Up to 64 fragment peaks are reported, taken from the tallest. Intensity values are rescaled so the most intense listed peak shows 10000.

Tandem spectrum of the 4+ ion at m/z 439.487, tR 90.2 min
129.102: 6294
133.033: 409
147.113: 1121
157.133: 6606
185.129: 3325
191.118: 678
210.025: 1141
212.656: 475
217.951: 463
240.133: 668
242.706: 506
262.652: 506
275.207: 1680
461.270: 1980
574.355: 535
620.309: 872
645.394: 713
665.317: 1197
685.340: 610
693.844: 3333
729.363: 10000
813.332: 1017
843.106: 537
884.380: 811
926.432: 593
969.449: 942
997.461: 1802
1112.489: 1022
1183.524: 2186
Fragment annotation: 147.113: y1; 275.207: y2; 461.270: y4; 574.355: y5; 645.394: y6; 620.309: y10 2+; 693.844: y11 2+; 729.363: y12 2+; 185.129: b2; 129.102: y1-H2O; 157.133: a2
Suggested sequence: IALAFDRYC[Carbamidomethyl]AIGEKK
Confidence: 0.99
Also possible: none
Modifications: carbamidomethylation on C9
Share of listed intensity explained: 70%
Cleavages seen: 9 of 14
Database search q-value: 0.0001
Neutral mass: 1753.919 Da

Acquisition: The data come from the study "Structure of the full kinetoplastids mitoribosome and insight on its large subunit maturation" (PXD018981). The study covers Leishmania tarentolae and Trypanosoma cruzi cruzi. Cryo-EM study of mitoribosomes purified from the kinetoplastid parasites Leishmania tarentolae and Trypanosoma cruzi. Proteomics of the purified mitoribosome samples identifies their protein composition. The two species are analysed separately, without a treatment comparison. The sample was digested using trypsin. The spectra were recorded on Q Exactive.